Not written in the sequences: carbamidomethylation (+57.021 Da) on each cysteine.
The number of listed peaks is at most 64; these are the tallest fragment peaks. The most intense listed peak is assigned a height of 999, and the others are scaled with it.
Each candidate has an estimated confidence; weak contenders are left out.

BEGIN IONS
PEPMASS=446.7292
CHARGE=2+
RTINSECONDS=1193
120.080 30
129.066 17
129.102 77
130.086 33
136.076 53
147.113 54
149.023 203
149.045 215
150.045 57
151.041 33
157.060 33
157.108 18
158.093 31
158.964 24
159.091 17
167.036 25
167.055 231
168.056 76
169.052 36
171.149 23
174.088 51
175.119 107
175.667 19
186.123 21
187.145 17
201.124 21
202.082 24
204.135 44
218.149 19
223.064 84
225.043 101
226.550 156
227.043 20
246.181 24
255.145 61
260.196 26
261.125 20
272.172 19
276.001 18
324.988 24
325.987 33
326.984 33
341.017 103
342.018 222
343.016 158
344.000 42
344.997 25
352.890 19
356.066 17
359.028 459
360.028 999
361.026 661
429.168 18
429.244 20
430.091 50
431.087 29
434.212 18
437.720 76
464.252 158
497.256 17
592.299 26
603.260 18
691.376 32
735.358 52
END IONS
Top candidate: NSGGIPYGK
Chance of being right: 0.90
Chemical formula: C39H61N11O13; Monoisotopic mass: 891.4450 Da; Precursor mass error: -1.3 ppm; Share of listed intensity explained: 11%; Bond coverage: 4 of 8; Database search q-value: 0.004; Precursor neutral mass: 891.444 Da; Stretches of unproven order: N1-S2, G3-I5, P6-Y7
Annotation: 129.102 y1-H2O | 130.086 y1-NH3 | 136.076 Y immonium | 147.113 y1 | 174.088 a2 | 186.123 y2-H2O | 202.082 b2 | 204.135 y2 | 437.720 prec-H2O++ | 464.252 y4 | 691.376 y7

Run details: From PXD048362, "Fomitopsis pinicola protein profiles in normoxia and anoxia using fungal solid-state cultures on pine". Organism(s): Fomitopsis pinicola. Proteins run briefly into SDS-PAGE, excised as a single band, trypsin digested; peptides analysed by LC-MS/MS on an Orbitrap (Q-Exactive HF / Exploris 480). Proteins were digested with trypsin. Analysis was carried out on Orbitrap Exploris 480.